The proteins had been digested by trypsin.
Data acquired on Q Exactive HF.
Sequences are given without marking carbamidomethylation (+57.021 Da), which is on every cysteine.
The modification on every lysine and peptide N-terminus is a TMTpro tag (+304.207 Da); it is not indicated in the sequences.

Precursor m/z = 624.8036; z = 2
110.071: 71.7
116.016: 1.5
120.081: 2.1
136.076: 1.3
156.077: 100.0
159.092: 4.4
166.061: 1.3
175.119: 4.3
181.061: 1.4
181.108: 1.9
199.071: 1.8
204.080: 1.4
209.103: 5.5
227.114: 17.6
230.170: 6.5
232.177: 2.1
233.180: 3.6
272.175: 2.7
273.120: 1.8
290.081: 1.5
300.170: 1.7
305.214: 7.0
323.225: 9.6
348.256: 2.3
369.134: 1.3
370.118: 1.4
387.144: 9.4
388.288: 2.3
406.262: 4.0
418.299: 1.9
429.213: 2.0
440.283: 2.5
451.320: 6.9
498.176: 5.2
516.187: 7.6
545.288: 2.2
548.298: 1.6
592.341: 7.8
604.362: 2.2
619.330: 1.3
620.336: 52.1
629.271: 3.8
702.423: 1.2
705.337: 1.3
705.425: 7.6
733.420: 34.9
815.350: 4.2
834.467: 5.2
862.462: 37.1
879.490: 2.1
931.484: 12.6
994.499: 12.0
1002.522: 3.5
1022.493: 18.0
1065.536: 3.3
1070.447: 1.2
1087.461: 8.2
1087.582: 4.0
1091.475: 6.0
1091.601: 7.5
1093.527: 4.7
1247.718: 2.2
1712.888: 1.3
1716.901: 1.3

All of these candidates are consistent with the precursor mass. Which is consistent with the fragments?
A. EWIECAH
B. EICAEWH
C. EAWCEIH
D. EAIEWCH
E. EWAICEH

EWIECAH, candidate A. b and y ions with a match: 11 for A, 3 for B, 3 for C, 3 for D and 5 for E.

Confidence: 0.99
Peaks accounted for:
y_1: 156.077
y_2: 227.114
y_3: 387.144
y_4: 516.187
y_5: 629.271
y_6: 815.350
b_2: 620.336
b_3: 733.420
b_4: 862.462
b_5: 1022.493
b_6: 1093.527
y_2-18: 209.103
y_3-18: 369.134
y_4-18: 498.176
a_1: 406.262
a_2: 592.341
a_3: 705.425
a_4: 834.467
a_5: 994.499
a_6: 1065.536
int. WI-28: 272.175
int. EC: 290.081
int. WI: 300.170
int. WIE: 429.213
H immonium: 110.071
W immonium: 159.092
tag ion: 305.214